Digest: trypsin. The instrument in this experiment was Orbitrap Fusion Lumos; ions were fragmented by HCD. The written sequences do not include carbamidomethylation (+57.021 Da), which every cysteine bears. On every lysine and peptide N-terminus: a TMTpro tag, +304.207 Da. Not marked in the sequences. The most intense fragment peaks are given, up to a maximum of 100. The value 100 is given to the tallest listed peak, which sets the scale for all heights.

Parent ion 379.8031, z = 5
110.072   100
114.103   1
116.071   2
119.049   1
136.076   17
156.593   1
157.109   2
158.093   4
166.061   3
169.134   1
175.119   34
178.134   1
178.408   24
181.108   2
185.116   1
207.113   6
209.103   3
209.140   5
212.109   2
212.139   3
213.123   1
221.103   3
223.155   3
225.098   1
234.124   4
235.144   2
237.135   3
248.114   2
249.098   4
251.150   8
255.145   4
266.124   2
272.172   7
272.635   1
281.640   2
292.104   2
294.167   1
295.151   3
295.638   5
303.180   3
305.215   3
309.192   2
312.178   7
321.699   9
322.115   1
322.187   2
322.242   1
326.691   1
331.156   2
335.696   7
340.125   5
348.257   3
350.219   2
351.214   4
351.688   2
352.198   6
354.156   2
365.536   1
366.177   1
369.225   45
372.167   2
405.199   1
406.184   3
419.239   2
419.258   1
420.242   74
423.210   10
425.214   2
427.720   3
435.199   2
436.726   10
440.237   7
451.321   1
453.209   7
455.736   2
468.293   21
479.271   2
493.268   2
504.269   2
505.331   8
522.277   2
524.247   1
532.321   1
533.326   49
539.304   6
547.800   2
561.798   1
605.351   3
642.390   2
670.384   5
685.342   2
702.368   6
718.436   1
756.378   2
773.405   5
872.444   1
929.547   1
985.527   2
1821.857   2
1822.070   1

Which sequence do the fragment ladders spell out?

Precursor at m/z 379.8031 and 5+, hence neutral mass 1893.979 Da.

Here is the y series, read from the C-terminus and starting from water plus a proton (19.018):
y1 175.119: +156.101 = R
y2 312.178: +137.059 = H
y3 440.237: +128.059 = Q
y4 539.304: +99.067 = V
y5 702.368: +163.064 = Y
y6 773.405: +71.037 = A
What remains between the final y ion and the whole peptide (MH+)? 1121.58 = a stretch that the mass alone does not identify

b ions: N-terminus first, starting mass one proton (1.007):
b1 420.242: +419.235 = D with the terminal +304.21
b2 533.326: +113.084 = L/I
b3 670.384: +137.058 = H
b5 872.444: +202.060 = a gap, perhaps A + M, or D + S
b6 985.527: +113.083 = L/I

From b 985.527, y 773.405 and the neutral mass: 137.06 = H

What the steps support is DLH[202.060 Da]LHAYVQHR; they leave the rest open. Any L could be I.

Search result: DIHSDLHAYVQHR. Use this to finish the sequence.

SD weighs 202.059, for the gap of 202.060.
Total: 1893.977 Da calculated, 1893.979 Da from the precursor.

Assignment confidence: high
Peak assignments:
- 110.072: Imm-H
- 136.076: Imm-Y
- 156.593: y2++
- 157.109: y1-H2O
- 158.093: y1-NH3
- 175.119: y1
- 181.108: int(HA-CO)
- 209.103: int(HA)
- 212.109: y3-NH3++
- 223.155: int(IH-CO)
- 225.098: int(HS)
- 251.150: int(IH)
- 266.124: int(QH)
- 294.167: y2-H2O
- 295.151: y2-NH3
- 305.215: tag ion
- 312.178: y2
- 322.115: int(HSD-H2O)
- 322.187: int(LHA)
- 326.691: b3-H2O++
- 335.696: b3++
- 340.125: int(HSD)
- 351.688: y5++
- 366.177: int(DLH)
- 372.167: int(HAY)
- 420.242: b1
- 423.210: y3-NH3
- 427.720: b5-H2O++
- 436.726: b5++
- 440.237: y3
- 453.209: int(IHSD)
- 455.736: y7++
- 493.268: b6++
- 505.331: a2
- 522.277: y4-NH3
- 533.326: b2
- 539.304: y4
- 561.798: b7++
- 642.390: a3
- 670.384: b3
- 685.342: y5-NH3
- 702.368: y5
- 756.378: y6-NH3
- 773.405: y6
- 872.444: b5
- 985.527: b6
Probable second peptide in the scan: DIHVPPR/3 at m/z 379.89, with y2 272.172, y3 369.225, y4 468.293, y5 605.351, y6 718.436